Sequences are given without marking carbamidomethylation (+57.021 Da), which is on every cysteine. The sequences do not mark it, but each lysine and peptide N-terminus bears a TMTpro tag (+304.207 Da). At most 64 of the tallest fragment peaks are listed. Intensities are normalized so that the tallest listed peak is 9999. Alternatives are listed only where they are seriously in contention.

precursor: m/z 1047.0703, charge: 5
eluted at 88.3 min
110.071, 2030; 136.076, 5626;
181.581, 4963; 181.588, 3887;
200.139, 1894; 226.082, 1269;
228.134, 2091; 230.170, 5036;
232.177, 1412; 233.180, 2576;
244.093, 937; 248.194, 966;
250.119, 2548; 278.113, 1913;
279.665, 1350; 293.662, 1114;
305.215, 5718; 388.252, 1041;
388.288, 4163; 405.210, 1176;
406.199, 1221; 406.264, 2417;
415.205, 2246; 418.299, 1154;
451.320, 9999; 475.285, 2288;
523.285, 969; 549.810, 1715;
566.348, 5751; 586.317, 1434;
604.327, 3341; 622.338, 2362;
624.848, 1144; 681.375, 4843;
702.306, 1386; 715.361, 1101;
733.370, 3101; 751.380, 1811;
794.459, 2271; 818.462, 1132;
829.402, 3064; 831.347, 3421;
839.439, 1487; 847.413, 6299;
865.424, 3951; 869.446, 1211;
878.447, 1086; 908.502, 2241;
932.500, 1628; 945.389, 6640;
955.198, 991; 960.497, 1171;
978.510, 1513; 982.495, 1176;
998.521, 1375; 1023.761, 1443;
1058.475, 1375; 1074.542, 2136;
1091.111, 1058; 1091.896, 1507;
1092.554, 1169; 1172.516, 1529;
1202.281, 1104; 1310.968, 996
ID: TS(ph)EENINYNS(ph)NNS(ph)NENS(ph)VQDKKSVEEHNIDDK (15%); or TS(ph)EENINYNS(ph)NNS(ph)NENSVQDKKS(ph)VEEHNIDDK (15%); or TS(ph)EENINYNS(ph)NNSNENS(ph)VQDKKS(ph)VEEHNIDDK (15%); or TS(ph)EENINYNSNNS(ph)NENS(ph)VQDKKS(ph)VEEHNIDDK (15%)
Same sequence; the site is what is uncertain.
Assignments (best match): 451.320 y1; 566.348 y2; 681.375 y3; 794.459 y4; 908.502 y5; 523.285 y6 2+; 406.264 b1; 702.306 b3; 831.347 b4; 945.389 b5; 1058.475 b6; 1172.516 b7; 475.285 b2-H3PO4; 604.327 b3-H3PO4; 733.370 b4-H3PO4; 847.413 b5-H3PO4; 960.497 b6-H3PO4; 1074.542 b7-H3PO4; 200.139 internal-NI-CO; 226.082 internal-EN-H2O; 228.134 internal-NI; 244.093 internal-EN; 250.119 internal-NY-CO; 278.113 internal-NY; 110.071 immonium H; 136.076 immonium Y; 305.215 cleaved tag

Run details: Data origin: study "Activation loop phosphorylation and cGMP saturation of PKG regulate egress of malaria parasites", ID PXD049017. Sample species: Plasmodium falciparum 3D7. Digestion was done with trypsin. Instrument and fragmentation method: Orbitrap Eclipse, HCD.